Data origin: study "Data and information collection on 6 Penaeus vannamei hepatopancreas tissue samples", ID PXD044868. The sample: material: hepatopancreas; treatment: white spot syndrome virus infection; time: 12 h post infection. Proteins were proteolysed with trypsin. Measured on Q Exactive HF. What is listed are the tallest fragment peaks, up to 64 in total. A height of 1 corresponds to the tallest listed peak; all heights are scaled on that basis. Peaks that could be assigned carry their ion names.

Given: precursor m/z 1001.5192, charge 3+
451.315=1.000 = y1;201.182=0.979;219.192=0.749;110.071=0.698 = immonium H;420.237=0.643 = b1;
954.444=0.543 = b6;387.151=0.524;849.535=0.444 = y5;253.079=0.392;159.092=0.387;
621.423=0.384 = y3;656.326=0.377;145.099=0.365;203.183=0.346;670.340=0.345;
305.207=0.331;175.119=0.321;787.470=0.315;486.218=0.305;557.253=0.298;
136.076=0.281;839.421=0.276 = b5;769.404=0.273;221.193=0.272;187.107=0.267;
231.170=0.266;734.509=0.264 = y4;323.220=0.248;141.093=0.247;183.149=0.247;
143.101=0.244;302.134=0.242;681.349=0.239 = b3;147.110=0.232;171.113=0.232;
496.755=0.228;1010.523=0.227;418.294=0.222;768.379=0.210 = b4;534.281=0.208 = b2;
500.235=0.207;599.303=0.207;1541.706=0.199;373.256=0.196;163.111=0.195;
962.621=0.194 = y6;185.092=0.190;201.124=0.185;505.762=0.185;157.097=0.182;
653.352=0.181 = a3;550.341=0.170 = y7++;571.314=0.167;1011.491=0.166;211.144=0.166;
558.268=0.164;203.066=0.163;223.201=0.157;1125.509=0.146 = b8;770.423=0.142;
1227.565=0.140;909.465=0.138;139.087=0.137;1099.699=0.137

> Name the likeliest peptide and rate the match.
(+304.21)-DNFSAN(+0.98)GNFGFGIQEHIDLGIK(+304.21) (prob. 99%)